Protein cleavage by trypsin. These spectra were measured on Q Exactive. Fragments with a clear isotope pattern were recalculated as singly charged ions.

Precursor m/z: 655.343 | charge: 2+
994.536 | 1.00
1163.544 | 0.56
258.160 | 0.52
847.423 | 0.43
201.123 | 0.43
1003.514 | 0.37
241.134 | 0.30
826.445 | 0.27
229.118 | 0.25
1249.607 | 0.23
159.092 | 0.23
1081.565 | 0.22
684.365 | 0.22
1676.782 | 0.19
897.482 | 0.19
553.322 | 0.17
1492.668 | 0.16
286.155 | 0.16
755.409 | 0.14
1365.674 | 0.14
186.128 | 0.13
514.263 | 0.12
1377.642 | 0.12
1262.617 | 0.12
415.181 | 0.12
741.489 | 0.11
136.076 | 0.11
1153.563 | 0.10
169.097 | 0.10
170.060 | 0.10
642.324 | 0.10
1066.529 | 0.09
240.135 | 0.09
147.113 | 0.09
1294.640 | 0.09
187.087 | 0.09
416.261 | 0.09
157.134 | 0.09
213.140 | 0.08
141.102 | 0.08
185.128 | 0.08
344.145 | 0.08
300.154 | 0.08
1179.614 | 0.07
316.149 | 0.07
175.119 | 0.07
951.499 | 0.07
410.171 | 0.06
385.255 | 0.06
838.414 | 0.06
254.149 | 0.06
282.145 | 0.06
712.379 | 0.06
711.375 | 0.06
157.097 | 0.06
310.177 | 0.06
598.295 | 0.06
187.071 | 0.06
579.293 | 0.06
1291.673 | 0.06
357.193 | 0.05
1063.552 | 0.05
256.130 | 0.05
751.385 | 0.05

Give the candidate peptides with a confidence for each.
* DLSPAALQGFYK (prob. 0.99)

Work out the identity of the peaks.
136.076 (imm. Y); 147.113 (y(1)); 201.123 (a(2)); 229.118 (b(2)); 240.135 (internal PAA); 256.130 (internal SPA); 310.177 (y(2)); 316.149 (b(3)); 514.263 (y(4)); 642.324 (y(5)); 755.409 (y(6)); 826.445 (y(7)); 897.482 (y(8)); 994.536 (y(9)); 1063.552 (y(10)-H2O); 1081.565 (y(10))